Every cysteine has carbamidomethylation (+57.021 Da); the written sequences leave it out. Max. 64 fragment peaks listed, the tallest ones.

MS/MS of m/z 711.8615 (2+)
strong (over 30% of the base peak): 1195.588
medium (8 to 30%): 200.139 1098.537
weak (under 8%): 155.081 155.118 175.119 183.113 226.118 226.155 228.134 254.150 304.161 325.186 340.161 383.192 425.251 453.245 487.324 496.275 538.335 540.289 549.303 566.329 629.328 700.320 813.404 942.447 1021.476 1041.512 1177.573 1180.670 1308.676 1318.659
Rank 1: NLPGVELCHVER (prob. 0.99)
Molecular formula: C60H99N19O19S
Monoisotopic mass: 1421.7085 Da
Mass error: -0.1 ppm
Matched intensity: 83%
Backbone bonds with an ion: 10 of 11
Fragment assignments:
155.081 internal PG
175.119 y_1+
200.139 a_2+
228.134 b_2+
254.150 internal PGV
304.161 y_2+
325.186 b_3+
383.192 internal PGVE
496.275 internal PGVEL
540.289 y_4+
700.320 y_5+
813.404 y_6+
942.447 y_7+
1041.512 y_8+
1098.537 y_9+
1177.573 y_10-H2O+
1195.588 y_10+
1308.676 y_11+

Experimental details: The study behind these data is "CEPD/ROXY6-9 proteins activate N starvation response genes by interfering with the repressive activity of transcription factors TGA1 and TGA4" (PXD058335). Species of origin: Arabidopsis thaliana. Recorded for this sample: strain: Col-0; material: root; treatment: biotin 150 µM, 1 h; extract: streptavidin pull-down of biotinylated proteins. The peptides result from digestion with trypsin. Instrument | Q Exactive HF. Fragments with a clear isotope pattern were recalculated as singly charged ions.